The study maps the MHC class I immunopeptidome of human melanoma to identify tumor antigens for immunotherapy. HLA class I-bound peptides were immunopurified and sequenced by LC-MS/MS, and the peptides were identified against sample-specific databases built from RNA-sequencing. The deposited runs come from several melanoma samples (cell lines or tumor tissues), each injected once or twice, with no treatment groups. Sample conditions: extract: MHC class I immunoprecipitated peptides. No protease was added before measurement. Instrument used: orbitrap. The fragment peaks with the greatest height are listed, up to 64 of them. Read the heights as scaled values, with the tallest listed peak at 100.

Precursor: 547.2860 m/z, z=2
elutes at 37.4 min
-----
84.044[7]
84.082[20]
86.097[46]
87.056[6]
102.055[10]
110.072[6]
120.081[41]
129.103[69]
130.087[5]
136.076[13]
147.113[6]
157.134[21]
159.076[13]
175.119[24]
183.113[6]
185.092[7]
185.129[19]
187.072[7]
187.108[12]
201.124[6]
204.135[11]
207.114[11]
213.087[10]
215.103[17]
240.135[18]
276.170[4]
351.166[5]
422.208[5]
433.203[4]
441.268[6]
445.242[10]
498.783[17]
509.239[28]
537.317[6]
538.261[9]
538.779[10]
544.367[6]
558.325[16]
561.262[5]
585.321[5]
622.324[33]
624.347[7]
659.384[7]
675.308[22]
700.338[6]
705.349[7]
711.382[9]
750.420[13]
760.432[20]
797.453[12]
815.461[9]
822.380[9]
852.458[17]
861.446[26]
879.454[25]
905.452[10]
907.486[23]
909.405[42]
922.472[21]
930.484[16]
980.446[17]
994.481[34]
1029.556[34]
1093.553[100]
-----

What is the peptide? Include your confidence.
VDEKISAM(+15.99)GK, high, 90%

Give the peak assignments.
84.044 = E-H2O immonium, 84.082 = K-NH3 immonium, 86.097 = L/I immonium, 102.055 = E immonium, 129.103 = y1-H2O, 130.087 = y1-NH3, 147.113 = y1, 187.108 = a2, 204.135 = y2, 215.103 = b2, 351.166 = y3, 422.208 = y4, 445.242 = y5-CH4SO, 509.239 = y5, 538.779 = parent-NH3²⁺, 558.325 = y6-CH4SO, 585.321 = b5, 622.324 = y6, 750.420 = y7, 815.461 = y8-CH4SO, 861.446 = y8-H2O, 879.454 = y8, 930.484 = y9-CH4SO, 994.481 = y9, 1093.553 = parent
Probably co-isolated: LASFNQEER, 2+, precursor 547.27. Ions: 175.119 = y1, 185.129 = b2, 433.203 = y3, 561.262 = y4, 675.308 = y5, 909.405 = y7, 980.446 = y8